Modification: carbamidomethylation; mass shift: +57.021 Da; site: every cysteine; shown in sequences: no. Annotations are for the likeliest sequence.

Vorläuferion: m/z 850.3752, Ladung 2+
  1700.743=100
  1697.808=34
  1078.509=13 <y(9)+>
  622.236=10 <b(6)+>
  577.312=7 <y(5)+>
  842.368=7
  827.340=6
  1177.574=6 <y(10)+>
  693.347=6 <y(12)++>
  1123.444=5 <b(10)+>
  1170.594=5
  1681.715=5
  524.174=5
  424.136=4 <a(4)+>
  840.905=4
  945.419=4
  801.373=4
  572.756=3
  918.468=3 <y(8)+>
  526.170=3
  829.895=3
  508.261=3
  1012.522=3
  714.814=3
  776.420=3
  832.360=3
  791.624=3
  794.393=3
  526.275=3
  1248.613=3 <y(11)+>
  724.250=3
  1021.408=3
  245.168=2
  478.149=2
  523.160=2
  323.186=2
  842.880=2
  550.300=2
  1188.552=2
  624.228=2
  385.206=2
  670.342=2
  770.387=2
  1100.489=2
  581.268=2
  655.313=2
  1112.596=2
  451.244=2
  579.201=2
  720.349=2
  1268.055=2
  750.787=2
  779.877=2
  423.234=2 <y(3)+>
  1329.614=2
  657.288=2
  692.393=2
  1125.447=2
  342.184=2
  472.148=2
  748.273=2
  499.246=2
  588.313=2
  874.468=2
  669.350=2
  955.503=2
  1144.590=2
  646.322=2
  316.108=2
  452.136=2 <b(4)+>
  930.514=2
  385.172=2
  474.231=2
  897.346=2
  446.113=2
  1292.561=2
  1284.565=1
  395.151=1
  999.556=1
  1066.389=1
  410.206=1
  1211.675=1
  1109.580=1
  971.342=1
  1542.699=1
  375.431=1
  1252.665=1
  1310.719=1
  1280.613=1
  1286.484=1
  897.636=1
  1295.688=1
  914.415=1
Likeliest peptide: CGN(-nh3)HAVCNNLPGTFR
Estimated confidence: 0.75
Also possible: none

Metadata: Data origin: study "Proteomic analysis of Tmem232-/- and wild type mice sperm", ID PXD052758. Organism of origin: Mus musculus. Recorded for this sample: material: sperm from caudal epididymis; time: 8 weeks old; multiplexed genotypes: Tmem232 knockout and wild type. Enzyme used for proteolysis: trypsin. Analysis was carried out on timsTOF Pro. Fragment peaks have been charge-reduced to 1+ wherever their charge could be determined.